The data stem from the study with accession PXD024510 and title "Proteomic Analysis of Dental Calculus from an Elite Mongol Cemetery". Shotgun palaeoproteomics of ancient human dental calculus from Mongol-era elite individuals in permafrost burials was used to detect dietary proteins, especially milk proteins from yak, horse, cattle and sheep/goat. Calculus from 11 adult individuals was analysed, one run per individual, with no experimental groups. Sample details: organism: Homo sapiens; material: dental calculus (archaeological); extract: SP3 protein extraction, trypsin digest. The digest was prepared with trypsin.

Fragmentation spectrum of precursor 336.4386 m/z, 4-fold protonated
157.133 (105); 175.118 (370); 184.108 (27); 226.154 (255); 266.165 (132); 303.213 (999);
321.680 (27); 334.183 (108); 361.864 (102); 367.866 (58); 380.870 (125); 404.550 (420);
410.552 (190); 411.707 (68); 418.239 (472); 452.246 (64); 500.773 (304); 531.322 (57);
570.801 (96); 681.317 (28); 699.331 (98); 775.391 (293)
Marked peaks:
  175.118 y1
  303.213 y2
  418.239 y3
  531.322 y4
  266.165 y4(2+)
  775.391 y6
  452.246 y7(2+)
  500.773 y8(2+)
  334.183 y8(3+)
  367.866 y9(3+)
  410.552 y11(3+)
  321.680 y5-18(2+)
  570.801 y10-18(2+)
  157.133 a2
  226.154 int. PK
Possible sequences:
* IAGTPKDEIDKR (0.99)
Formula: C57H99N17O20
Calculated mass: 1341.7252 Da
Backbone bonds with an ion: 9 of 11
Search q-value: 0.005
Stretches of unproven order: A2-G3, D7-E8